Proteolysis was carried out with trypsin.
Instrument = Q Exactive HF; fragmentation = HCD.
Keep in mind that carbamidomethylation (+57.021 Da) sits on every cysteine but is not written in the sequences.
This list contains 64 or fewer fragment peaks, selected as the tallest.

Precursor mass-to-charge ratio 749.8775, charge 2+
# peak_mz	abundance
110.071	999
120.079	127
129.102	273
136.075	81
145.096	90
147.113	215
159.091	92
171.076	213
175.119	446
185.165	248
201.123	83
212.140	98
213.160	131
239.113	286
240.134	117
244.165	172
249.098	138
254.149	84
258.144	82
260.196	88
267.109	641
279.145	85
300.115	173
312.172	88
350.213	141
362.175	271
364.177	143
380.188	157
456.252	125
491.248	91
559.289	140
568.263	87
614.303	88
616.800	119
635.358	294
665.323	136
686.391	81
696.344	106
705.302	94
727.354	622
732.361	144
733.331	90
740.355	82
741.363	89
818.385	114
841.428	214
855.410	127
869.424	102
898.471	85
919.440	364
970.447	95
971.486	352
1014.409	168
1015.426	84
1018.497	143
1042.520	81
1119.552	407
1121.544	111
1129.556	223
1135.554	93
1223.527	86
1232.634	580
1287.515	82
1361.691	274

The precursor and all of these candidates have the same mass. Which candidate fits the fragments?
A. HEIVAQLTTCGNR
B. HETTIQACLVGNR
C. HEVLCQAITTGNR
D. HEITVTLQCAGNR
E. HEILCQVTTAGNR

The peptide is HEITVTLQCAGNR (D). Tally of matched b and y ions: 6 for A, 4 for B, 4 for C, 10 for D and 7 for E.

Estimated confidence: secure, 99%
Fragment matches:
imm(H): 110.071
y1: 175.119
internal TV: 201.123
a2: 239.113
b2-18: 249.098
b2: 267.109
b3-18: 362.175
b3: 380.188
y6: 705.302
precursor-17^2: 741.363
y7: 818.385
y8: 919.440
y9: 1018.497
y10: 1119.552
b10-18: 1135.554
y11: 1232.634
y12: 1361.691